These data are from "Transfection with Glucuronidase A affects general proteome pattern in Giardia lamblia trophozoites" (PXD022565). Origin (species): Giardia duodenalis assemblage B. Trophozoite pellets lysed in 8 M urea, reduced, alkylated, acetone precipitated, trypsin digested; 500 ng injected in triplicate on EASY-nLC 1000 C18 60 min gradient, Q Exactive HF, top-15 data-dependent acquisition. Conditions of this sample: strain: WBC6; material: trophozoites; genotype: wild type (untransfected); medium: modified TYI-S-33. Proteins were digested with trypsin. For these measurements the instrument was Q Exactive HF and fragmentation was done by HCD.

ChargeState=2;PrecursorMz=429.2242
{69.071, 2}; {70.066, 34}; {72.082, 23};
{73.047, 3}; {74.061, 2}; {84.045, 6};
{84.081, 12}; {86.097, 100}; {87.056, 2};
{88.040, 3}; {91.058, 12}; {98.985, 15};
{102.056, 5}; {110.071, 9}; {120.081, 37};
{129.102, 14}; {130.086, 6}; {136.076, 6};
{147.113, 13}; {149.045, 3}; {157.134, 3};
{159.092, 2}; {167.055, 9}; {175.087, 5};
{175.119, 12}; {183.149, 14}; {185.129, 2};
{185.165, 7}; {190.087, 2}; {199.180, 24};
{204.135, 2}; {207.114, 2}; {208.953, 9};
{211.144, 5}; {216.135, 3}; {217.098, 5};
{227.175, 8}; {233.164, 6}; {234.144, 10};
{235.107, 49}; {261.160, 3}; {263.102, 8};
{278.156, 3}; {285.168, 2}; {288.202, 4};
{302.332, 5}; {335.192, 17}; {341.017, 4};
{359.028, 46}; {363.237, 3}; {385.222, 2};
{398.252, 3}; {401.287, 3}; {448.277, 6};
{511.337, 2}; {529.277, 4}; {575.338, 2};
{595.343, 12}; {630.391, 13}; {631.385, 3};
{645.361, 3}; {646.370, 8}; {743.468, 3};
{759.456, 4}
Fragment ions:
* 147.113 = y1 +K
* 234.144 = y2 +S
* 335.192 = y3 +T
* 448.277 = y4 +I
* 595.343 = y5 +F
* 263.102 = b2 +DF
* 129.102 = y1-H2O
* 130.086 = y1-NH3
* 216.135 = y2-H2O
* 88.040 = a1
* 235.107 = a2
* 233.164 = internal-FI-CO
* 261.160 = internal-FI
* 74.061 = imm T
* 84.081 = imm K-NH3
* 86.097 = imm L/I
* 120.081 = imm F
Proposed peptide: DFFITSK
Estimated confidence: confident
Calculated monoisotopic mass: 856.4331 Da
Error: +0.9 ppm
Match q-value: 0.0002
Measured neutral mass: 856.434 Da
Residues the ladder does not order: D1-F2